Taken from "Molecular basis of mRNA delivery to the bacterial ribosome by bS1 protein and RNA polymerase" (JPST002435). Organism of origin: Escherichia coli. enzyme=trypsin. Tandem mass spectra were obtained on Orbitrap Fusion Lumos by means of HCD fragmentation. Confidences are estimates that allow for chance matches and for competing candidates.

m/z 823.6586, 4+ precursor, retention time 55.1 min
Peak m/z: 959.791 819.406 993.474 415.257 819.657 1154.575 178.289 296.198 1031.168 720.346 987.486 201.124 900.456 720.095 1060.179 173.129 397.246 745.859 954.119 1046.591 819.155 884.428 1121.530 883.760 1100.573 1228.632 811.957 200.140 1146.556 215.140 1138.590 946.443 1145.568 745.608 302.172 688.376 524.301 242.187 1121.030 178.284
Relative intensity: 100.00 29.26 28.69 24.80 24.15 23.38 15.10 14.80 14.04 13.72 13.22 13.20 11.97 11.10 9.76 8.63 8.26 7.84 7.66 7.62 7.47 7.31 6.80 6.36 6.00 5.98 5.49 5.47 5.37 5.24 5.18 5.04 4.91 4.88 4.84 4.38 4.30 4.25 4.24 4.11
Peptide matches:
1) LSLTPMGTQAHEWFQAHQQISPDLANSQR [0.90]
Modifications: none
Molecular formula: C143H219N43O45S
Calculated monoisotopic mass: 3290.5891 Da
Error: +4.9 ppm
Explained intensity: 70%
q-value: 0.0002
Protein's organism: Escherichia coli
Order not fixed by the main ion series: P5-M6, G7-A10, H11-Q18, P22-D23, L24-R29
Fragment matches: y6 (688.376) | y8 (900.456) | y9 (987.486) | y10 (1100.573) | y11 (1228.632) | y19++ (1146.556) | y23+++ (883.760) | y25+++ (959.791) | y26+++ (993.474) | y27+++ (1031.168) | y28+++ (1060.179) | b2 (201.124) | b4 (415.257) | b3-H2O (296.198) | b4-H2O (397.246) | a2 (173.129) | parent-H2O++++ (819.155) | parent-NH3++++ (819.406) | int LT (215.140) | int SLT (302.172) | parent-NH3++++ 13C (819.657)